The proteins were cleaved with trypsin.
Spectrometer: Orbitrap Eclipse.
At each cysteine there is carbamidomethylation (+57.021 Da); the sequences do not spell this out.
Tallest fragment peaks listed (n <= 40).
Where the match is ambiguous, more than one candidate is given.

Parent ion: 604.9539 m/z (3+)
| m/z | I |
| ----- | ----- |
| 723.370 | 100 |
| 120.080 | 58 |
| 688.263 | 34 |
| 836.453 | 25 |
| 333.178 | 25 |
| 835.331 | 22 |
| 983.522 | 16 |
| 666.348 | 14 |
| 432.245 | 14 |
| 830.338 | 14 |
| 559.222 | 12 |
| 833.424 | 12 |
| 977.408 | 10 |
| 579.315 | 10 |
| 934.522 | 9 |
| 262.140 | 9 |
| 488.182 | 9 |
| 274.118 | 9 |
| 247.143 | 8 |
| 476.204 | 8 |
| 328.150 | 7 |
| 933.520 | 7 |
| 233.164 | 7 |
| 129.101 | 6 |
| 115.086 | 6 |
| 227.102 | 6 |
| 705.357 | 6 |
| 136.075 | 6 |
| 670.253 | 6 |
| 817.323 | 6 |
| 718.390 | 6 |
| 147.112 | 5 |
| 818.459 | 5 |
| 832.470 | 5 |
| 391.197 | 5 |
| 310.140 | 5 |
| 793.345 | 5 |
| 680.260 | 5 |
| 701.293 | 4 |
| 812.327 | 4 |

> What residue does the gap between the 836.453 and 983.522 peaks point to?
They sit 147.069 apart, and that matches phenylalanine (F) (residue mass 147.068).

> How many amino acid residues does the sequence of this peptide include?
The peptide is 17 residues long.

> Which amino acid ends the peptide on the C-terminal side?
Lysine [K].

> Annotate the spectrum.
147.11  y1
262.14  y2
333.18  y3
432.25  y4
579.32  y5
666.35  y6
723.37  y7
836.45  y8
983.52  y9
701.29  b7
830.34  b8
977.41  b9
129.10  y1-H2O
705.36  y7-H2O
812.33  b8-H2O
115.09  a2
227.10  internal PE
247.14  internal FV
310.14  internal PET-H2O
328.15  internal PET
391.20  internal GSFV
488.18  internal PETC
559.22  internal PETCA
688.26  internal PETCAE
120.08  immonium F

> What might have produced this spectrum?
AAPETCAEFLGSFVADK
Est. probability: 99%
Other possibilities: none found

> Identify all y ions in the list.
y1, y2, y3, y4, y5, y6, y7, y8 and y9.

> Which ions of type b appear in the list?
b7, b8 and b9.

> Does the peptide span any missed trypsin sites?
The peptide contains none.

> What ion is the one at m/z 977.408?
m/z: 977.408 | Ion: b9 | Description: the first 9 residues (AAPETCAEF), charge 1+